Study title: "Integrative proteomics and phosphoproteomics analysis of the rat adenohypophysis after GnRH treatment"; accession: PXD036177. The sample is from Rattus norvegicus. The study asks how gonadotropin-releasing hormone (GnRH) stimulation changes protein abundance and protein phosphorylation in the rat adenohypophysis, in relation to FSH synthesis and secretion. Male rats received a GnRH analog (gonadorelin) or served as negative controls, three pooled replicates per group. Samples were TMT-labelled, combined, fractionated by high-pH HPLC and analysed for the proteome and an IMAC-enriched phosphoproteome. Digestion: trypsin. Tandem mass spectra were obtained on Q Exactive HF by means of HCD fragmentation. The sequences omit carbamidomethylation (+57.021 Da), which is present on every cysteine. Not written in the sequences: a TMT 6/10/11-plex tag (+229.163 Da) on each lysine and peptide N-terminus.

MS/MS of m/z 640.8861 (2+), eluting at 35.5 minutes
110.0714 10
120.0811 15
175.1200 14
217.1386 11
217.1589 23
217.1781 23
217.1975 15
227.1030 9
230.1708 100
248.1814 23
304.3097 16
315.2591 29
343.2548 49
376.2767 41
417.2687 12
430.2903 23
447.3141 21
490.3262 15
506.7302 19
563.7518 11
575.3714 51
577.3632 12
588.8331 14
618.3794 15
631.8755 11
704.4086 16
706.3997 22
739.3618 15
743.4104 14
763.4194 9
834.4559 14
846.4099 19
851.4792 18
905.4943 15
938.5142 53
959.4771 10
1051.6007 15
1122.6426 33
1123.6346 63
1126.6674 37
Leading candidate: LSFEGAAK (prob. 99%)
Modified residues: only the fixed ones | Molecular formula: C53[13C]8H99N11[15N]2O16 | Precursor mass error: +2.7 ppm | Matched intensity: 52% | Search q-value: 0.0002 | Protein match: Centromere protein V (Cenpv, D4A9A3) | Species: Rattus norvegicus | Measured neutral mass: 1279.758 Da
Peak labels:
imm(F)	120.08
whole tag	230.17
a1	315.26
b1	343.25
y1	376.28
b2	430.29
y2	447.31
y4	575.37
p-H2O++	631.88
y5	704.41
b4	706.40
b5	763.42
b6	834.46
y6	851.48
b7	905.49
y7	938.51